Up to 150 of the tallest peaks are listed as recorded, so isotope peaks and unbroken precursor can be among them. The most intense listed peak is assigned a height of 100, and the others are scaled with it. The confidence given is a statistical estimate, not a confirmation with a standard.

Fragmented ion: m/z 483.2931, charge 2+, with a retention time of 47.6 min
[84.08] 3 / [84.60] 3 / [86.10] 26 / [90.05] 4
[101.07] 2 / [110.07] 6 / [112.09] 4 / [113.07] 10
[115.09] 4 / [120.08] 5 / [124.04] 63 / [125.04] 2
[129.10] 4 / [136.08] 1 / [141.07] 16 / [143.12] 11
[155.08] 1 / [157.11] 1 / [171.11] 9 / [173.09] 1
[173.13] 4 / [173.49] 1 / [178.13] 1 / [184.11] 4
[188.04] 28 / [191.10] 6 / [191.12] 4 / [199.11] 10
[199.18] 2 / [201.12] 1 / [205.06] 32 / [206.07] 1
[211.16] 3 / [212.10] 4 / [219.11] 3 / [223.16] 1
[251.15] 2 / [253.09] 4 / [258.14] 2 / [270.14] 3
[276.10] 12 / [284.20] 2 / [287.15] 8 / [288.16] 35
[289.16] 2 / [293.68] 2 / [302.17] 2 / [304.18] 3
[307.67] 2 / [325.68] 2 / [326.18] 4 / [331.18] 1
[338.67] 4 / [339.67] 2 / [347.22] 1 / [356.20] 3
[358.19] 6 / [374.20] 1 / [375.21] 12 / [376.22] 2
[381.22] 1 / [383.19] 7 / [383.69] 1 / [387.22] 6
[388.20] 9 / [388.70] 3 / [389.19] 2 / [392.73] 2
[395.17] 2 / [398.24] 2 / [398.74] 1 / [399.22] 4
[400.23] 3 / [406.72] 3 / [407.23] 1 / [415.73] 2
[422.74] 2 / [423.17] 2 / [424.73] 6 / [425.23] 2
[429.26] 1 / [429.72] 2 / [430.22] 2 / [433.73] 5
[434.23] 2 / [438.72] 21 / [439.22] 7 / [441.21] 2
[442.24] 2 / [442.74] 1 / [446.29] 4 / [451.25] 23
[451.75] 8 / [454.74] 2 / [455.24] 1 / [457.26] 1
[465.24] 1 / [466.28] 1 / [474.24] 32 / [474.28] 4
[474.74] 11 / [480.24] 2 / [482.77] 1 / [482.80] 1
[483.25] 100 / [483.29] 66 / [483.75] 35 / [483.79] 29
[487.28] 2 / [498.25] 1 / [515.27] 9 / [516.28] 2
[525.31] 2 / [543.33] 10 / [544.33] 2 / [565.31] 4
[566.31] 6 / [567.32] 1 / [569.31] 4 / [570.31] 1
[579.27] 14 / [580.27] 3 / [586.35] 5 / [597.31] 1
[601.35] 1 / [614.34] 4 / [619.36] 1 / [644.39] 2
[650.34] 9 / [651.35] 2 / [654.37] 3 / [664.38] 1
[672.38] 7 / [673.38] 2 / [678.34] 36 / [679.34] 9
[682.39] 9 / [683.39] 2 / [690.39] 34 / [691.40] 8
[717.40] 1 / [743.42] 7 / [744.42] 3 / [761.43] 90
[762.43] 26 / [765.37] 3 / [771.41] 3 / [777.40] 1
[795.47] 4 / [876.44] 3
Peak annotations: y3 = 326.18; y4 = 441.21; y5 = 569.31; y6 = 682.39; y7 = 795.47; y7++ = 398.24; b2 = 171.11; b3 = 284.20; y4-H2O++ = 212.10; y6-H2O = 664.38; a2 = 143.12; parent++ = 483.29; imm K-NH3 = 84.08; imm L/I = 86.10; imm H = 110.07; y7++ iso1 = 398.74; parent++ iso1 = 483.79; y5 iso1 = 570.31; y6 iso1 = 683.39
ID: GLILKDHGI (prob. 90%)
Modifications: none
Molecular formula: C44H76N12O12
Monoisotopic mass: 964.5706 Da
Share of listed intensity explained: 16%
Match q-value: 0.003
Protein: Plectin (PLEC, Q15149)
Organism: Homo sapiens
Order not shown by the fragments: G1-L2, H7-I9
Probable second peptide in the scan: GM[+15.9949]AFRVPTA [z=2] - y1 = 90.05; y2 = 191.10; b2 = 205.06; b3 = 276.10; y3 = 288.16; y4 = 387.22; b4 = 423.17; y5 = 543.33; b5 = 579.27; b6 = 678.34; y6 = 690.39; y7 = 761.43; b8 = 876.44

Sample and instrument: The sample was obtained from Homo sapiens. Recorded for this sample: run type: fraction series; strain: SK-N-MC expressing HLA-A*02:01; material: cells; health: Ewing sarcoma; treatment: interferon gamma; dose: 100 IU/mL; time: 24 h; extract: HLA class I peptides (bb7.2 immunoprecipitation); fraction: 10. Data were acquired on peptides that had not been treated with a protease. Instrument: Orbitrap Fusion; fragmentation: HCD.